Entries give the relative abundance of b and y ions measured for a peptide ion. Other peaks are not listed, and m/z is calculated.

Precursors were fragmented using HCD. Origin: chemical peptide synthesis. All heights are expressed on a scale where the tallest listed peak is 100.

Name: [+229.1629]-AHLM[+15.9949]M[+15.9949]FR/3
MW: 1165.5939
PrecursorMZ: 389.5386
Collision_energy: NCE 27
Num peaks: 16
175.119 8 y1
219.637 27 b2^2
235.115 1 y3^2
276.179 21 b3^2
301.207 16 b1
308.633 1 y4^2
322.187 7 y2
349.696 15 b4^2
365.175 8 y5^2
423.214 4 b5^2
433.704 1 y6^2
438.266 100 b2
469.223 10 y3
551.350 5 b3
616.258 8 y4
729.342 2 y5

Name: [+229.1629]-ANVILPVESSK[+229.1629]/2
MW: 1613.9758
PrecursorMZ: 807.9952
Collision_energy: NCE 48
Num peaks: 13
301.207 35 b1
376.276 12 y1
415.250 100 b2
463.308 8 y2
514.319 65 b3
550.340 12 y3
551.339 2 y8^2
627.403 25 b4
679.382 6 y4
740.487 5 b5
778.451 2 y5
875.504 9 y6
988.588 1 y7

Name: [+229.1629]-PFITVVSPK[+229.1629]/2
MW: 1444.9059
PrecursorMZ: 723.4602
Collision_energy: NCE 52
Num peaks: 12
327.223 11 b1
330.218 2 y4^2
376.276 51 y1
473.328 72 y2
474.291 100 b2
560.361 20 y3
587.375 49 b3
659.429 7 y4
688.423 38 b4
758.497 1 y5
787.492 7 b5
886.560 2 b6

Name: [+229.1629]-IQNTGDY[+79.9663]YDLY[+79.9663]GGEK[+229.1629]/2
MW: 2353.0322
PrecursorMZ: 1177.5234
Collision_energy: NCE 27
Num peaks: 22
343.254 61 b1
376.276 100 y1
471.313 37 b2
505.318 9 y2
562.340 14 y3
585.356 34 b3
619.361 41 y4
686.403 29 b4
858.452 62 b6
862.391 26 y5
975.475 66 y6
1090.502 19 y7
1101.482 13 b7
1264.545 8 b8
1379.572 46 b9
1492.656 9 b10
1496.595 26 y9
1668.643 11 y11
1735.686 11 b11
1769.691 6 y12
1883.734 6 y13
1978.771 7 b14

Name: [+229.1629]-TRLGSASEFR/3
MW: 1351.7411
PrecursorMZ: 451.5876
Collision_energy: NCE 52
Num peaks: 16
175.119 100 y1
244.163 14 b2^2
322.187 81 y2
329.216 5 b4^2
331.218 28 b1
372.732 11 b5^2
408.250 3 b6^2
451.230 6 y3
451.766 3 b7^2
538.262 14 y4
609.299 8 y5
696.331 2 y6
744.457 2 b5
753.353 10 y7
815.494 1 b6
866.437 3 y8

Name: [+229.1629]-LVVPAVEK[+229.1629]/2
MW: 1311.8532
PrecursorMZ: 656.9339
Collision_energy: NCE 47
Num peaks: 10
343.254 100 b1
376.276 22 y1
442.323 57 b2
505.318 11 y2
541.391 13 b3
604.387 6 y3
675.424 3 y4
709.481 2 b5
772.477 15 y5
871.545 2 y6

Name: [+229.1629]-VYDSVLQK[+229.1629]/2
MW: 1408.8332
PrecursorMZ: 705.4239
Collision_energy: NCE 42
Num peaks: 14
329.239 88 b1
376.276 74 y1
492.302 23 b2
504.334 56 y2
607.329 100 b3
617.418 51 y3
694.361 68 b4
716.487 10 y4
793.429 47 b5
803.519 33 y5
906.513 25 b6
918.546 12 y6
1034.572 8 b7
1081.609 18 y7

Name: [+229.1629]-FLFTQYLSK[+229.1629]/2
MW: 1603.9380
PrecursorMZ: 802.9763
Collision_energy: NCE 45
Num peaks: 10
376.276 48 y1
377.239 100 b1
463.308 35 y2
490.323 46 b2
576.392 11 y3
637.391 18 b3
738.439 9 b4
739.455 22 y4
866.497 6 b5
867.514 13 y5

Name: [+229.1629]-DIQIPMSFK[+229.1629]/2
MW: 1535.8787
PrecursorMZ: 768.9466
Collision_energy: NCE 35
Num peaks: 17
345.197 42 b1
376.276 23 y1
419.738 2 y5^2
458.281 26 b2
523.344 11 y2
586.340 97 b3
610.376 13 y3
699.424 62 b4
741.417 6 y4
796.477 2 b5
838.469 100 y5
927.517 3 b6
951.553 11 y6
1014.549 2 b7
1079.612 5 y7
1161.618 1 b8
1192.696 4 y8

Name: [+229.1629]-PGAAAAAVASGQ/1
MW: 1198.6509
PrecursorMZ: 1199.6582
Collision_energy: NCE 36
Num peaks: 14
147.076 2 y1
204.098 2 y2
291.130 2 y3
362.167 1 y4
384.244 21 b2
455.282 55 b3
526.319 71 b4
597.356 79 b5
668.393 96 b6
739.430 100 b7
838.498 40 b8
909.536 20 b9
996.568 6 b10
1053.589 1 b11

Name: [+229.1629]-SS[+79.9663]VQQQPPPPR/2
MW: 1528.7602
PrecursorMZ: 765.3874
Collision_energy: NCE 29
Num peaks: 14
175.119 7 y1
272.172 6 y2
317.202 13 b1
369.224 10 y3
466.277 17 y4
484.201 18 b2
563.330 100 y5
691.389 14 y6
711.328 10 b4
819.447 6 y7
839.386 10 b5
947.506 20 y8
967.445 68 b6
1046.574 29 y9

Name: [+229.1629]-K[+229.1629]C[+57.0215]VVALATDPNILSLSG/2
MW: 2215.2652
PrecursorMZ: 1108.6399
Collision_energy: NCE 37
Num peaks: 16
163.071 4 y2
587.428 12 b1
651.404 13 b8^2
708.918 100 b9^2
747.459 7 b2
757.444 6 b10^2
814.466 18 b11^2
846.527 14 b3
871.008 4 b12^2
945.596 18 b4
1016.633 20 b5
1129.717 15 b6
1200.754 11 b7
1301.802 4 b8
1416.828 16 b9
1627.924 1 b11

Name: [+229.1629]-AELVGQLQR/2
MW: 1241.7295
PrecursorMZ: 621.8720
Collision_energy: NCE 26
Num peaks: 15
175.119 93 y1
301.207 45 b1
303.178 13 y2
416.262 10 y3
430.250 76 b2
543.334 57 b3
601.342 62 y5
642.402 99 b4
699.424 22 b5
700.410 42 y6
813.494 68 y7
827.482 100 b6
940.567 66 b7
942.537 62 y8
1068.625 76 b8